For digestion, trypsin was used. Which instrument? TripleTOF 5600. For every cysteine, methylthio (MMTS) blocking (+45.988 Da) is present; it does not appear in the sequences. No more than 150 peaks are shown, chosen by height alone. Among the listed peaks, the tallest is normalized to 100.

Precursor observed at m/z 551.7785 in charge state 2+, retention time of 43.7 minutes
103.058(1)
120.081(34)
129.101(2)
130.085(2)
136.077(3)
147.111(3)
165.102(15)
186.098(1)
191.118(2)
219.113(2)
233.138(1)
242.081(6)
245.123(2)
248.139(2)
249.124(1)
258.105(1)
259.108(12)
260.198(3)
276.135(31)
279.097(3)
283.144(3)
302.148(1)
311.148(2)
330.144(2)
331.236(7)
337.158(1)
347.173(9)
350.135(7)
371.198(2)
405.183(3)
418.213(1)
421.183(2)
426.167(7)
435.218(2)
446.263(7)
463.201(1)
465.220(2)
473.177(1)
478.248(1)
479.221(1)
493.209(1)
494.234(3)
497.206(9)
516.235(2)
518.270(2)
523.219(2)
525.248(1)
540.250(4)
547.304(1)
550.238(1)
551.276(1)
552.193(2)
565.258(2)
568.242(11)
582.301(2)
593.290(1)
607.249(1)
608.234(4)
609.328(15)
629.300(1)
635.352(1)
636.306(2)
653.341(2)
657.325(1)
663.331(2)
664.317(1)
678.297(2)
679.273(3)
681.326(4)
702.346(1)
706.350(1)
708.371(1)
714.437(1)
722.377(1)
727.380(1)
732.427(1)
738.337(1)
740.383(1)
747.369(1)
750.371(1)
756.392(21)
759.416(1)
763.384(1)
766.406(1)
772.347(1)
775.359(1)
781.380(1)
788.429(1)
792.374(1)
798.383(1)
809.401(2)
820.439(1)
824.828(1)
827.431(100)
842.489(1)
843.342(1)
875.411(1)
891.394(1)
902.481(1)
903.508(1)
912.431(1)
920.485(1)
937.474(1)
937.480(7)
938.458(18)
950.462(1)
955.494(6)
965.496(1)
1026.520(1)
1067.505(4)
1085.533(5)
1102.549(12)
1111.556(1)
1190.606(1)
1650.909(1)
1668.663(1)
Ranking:
- FQAFYDAIK, confident
Elemental formula: C54H75N11O14
Calculated mass: 1101.5495 Da
Error: -6.4 ppm
Intensity explained: 67%
Cleavages seen: 8 of 8
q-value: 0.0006
Order taken from the database: none
Matched peaks:
Imm-F 120.081
y1-H2O 129.101
y1-NH3 130.085
Imm-Y 136.077
y1 147.111
int. AF-CO 191.118
int. AF 219.113
a2 248.139
b2-NH3 259.108
y2 260.198
b2 276.135
int. YD 279.097
b3-NH3 330.144
y3 331.236
b3 347.173
int. YDA 350.135
int. FYD 426.167
y4 446.263
y8++ 478.248
b4 494.234
int. AFYD 497.206
y5 609.328
y6 756.392
b6 772.347
y7 827.431
y8-H2O 937.480
b8-H2O 938.458
y8 955.494